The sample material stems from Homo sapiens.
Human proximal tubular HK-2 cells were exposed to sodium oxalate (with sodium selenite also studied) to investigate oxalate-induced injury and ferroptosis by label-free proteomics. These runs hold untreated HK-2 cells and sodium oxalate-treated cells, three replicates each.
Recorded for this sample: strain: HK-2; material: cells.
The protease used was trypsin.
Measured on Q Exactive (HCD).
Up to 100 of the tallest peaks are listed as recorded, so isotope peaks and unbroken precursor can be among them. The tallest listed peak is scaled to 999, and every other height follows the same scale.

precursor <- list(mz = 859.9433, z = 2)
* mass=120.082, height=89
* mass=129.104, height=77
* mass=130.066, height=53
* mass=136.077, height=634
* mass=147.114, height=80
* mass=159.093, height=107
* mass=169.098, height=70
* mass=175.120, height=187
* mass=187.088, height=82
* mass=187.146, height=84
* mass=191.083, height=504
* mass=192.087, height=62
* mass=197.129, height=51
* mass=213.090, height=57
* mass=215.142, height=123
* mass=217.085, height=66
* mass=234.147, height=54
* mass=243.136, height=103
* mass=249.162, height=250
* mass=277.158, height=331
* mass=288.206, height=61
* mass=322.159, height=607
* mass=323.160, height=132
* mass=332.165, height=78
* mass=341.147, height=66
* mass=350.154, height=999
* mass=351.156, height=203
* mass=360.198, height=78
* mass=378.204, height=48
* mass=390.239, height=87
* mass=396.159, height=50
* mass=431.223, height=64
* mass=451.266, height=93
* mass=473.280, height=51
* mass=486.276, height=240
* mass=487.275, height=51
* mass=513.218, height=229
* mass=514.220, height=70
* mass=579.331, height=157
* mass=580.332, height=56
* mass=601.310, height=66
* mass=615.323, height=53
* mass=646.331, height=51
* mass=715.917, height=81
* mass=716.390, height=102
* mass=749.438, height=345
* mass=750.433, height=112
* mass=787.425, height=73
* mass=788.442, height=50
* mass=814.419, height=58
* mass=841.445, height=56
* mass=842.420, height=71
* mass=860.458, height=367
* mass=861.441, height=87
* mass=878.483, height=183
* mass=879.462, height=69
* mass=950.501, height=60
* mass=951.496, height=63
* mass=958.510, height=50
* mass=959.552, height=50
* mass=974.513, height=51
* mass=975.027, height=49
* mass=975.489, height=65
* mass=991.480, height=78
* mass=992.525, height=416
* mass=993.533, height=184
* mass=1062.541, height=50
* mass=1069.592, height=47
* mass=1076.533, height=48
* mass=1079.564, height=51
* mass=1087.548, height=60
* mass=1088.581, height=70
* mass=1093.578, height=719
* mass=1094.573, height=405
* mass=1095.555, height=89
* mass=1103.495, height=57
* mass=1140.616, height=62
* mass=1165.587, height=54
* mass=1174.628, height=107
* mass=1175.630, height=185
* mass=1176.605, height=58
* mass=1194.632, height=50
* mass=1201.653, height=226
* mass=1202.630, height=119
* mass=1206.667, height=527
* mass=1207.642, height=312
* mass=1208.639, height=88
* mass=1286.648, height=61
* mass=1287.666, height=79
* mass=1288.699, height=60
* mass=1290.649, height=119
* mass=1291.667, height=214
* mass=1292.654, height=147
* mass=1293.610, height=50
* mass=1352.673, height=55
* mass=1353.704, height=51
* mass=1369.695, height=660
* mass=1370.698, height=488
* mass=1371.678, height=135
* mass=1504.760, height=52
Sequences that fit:
1. YWYLTNEGIQYLR [high, 99%]
Chemical formula: C82H115N19O22 | Theoretical neutral mass: 1717.8464 Da | Protein match: Small ribosomal subunit protein eS10 (RPS10, P46783) | Position in protein: 68-80 | Taxon: Homo sapiens | Measured neutral mass: 1717.872 Da | Specificity: one end was not made by the enzyme
Peak assignments: 136.077 immonium Y, 159.093 immonium W, 175.120 y1, 187.146 internal LT-28, 197.129 internal LT-18, 215.142 internal LT, 249.162 internal YL-28, 277.158 internal YL, 288.206 y2, 322.159 a2, 323.160 a2 13C, 350.154 b2, 351.156 b2 13C, 360.198 internal YLT-18, 378.204 internal YLT, 513.218 b3, 514.220 b3 13C, 579.331 y4, 580.332 y4 13C, 749.438 y6, 878.483 y7, 974.513 y8-18, 992.525 y8, 993.533 y8 13C, 1093.578 y9, 1094.573 y9 13C, 1206.667 y10